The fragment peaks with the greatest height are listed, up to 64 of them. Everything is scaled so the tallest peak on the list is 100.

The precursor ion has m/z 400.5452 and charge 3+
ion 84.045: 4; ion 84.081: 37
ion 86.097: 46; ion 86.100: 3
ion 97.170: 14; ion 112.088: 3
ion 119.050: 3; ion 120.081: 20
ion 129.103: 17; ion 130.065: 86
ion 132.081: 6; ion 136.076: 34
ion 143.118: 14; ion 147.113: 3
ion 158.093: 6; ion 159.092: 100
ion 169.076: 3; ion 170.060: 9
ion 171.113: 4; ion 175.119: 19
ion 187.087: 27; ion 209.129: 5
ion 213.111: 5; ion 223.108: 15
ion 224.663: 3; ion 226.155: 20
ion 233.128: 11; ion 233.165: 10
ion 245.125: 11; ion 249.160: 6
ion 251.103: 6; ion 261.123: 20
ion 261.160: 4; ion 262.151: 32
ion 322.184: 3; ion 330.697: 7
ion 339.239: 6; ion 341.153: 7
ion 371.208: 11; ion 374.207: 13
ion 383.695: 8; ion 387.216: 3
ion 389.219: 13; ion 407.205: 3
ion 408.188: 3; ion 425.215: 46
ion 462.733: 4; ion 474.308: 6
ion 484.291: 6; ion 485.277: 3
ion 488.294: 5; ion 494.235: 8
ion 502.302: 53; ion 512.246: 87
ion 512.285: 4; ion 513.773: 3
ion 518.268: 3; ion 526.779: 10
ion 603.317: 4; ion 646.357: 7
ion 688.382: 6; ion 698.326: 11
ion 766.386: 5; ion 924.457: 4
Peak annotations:
ion	m/z
y1	175.119
y2	262.151
y3	425.215
y3²⁺	213.111
y4	512.246
y5	698.326
b2	226.155
b3	389.219
b4	502.302
b5	688.382
y1-NH3	158.093
y2-NH3	245.125
y3-H2O	407.205
y3-NH3	408.188
y4-H2O	494.235
y5-NH3²⁺	341.153
b2-NH3	209.129
b3-H2O	371.208
b4-H2O	484.291
b4-NH3	485.277
a4	474.308
int(SY-CO)	223.108
int(PY-CO)	233.128
int(SY)	251.103
int(PY)	261.123
int(PYI)	374.207
immonium K-NH3	84.081
immonium L/I	86.097
immonium R-NH3	112.088
immonium Y	136.076
immonium W	159.092
Top candidate: KPYIWSYSR 99%
Theoretical neutral mass: 1198.6135 Da; Matched intensity: 67%; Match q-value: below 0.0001; Measured neutral mass: 1198.614 Da

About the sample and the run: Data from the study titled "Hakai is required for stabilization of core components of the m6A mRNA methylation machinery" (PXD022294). Derived from Drosophila melanogaster. Sample conditions: strain: S2R+; material: cells; genotype: control knockdown (lacZ dsRNA). Cleavage enzyme: trypsin. Which instrument and fragmentation? Q Exactive Plus and HCD.